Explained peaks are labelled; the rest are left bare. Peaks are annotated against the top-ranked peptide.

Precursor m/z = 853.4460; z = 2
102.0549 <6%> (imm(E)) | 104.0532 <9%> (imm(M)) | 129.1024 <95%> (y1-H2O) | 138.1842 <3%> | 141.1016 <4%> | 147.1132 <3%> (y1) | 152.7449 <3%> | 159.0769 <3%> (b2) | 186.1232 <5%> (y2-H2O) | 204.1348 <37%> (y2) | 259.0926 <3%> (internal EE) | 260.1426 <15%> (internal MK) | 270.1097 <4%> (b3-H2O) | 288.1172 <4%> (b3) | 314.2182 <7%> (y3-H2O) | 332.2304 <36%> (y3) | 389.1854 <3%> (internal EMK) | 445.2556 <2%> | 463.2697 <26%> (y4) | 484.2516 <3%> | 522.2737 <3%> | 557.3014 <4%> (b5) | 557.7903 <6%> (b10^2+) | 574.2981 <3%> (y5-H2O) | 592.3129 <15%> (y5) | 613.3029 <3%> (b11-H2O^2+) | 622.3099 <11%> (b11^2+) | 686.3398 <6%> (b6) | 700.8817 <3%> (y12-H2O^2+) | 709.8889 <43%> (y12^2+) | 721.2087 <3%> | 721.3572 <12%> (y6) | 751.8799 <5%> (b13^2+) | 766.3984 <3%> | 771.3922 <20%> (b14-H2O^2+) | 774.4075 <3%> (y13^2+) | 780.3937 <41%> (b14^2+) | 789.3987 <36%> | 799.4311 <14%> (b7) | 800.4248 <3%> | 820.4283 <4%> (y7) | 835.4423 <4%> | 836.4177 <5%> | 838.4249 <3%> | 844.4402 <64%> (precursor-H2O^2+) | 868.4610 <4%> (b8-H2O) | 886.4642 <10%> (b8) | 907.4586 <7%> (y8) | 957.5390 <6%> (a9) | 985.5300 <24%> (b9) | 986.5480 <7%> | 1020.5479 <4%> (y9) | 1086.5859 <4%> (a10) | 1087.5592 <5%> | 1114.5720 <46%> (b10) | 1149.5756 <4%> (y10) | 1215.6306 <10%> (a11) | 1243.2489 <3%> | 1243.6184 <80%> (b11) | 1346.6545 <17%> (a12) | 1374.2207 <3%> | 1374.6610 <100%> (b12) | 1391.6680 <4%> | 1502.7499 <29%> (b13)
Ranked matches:
1) ASEIRELSVEEMKGK, probability 0.99
PTMs: none
Molecular formula: C71H124N20O26S
Mass error: +3.4 ppm
Bond coverage: 12 of 14
Measured neutral mass: 1704.877 Da
Stretches of unproven order: A1-S2, I4-R5

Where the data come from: Organisms in this study: Nitratidesulfovibrio vulgaris str. Hildenborough and Methanococcus maripaludis S2. Sample conditions: treatment: monoculture; material: whole cells; medium: CCMA medium, anaerobic, 37 °C; time: stationary phase. The protease used was trypsin. Fragment spectra were generated by HCD and measured on Orbitrap Exploris 480.